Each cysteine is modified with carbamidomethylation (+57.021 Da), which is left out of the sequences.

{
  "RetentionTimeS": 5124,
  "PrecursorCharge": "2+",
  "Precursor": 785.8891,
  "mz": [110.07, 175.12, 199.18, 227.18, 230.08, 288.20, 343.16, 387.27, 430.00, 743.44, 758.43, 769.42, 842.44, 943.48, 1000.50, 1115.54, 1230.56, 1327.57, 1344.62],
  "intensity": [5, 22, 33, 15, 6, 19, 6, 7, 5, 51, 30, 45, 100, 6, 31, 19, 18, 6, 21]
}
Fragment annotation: 175.12 (y1), 199.18 (a2), 227.18 (b2), 230.08 (int(ND)), 288.20 (y2), 343.16 (int(LND)), 387.27 (y3), 842.44 (y7), 943.48 (y8), 1000.50 (y9), 1115.54 (y10), 1230.56 (y11), 1327.57 (y12-NH3), 1344.62 (y12)
Proposed peptides: {"LLNDDGTPNEDVIR": "very strong"}
PTMs: none
Elemental formula: C65H107N19O26
Error: +0.1 ppm
Share of listed intensity explained: 69%
Bond coverage: 9 of 13
Measured neutral mass: 1569.764 Da
Residues whose order the peaks leave open: P8-D11

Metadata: The peptides come from proteins digested with trypsin. The measurements were made on Q Exactive.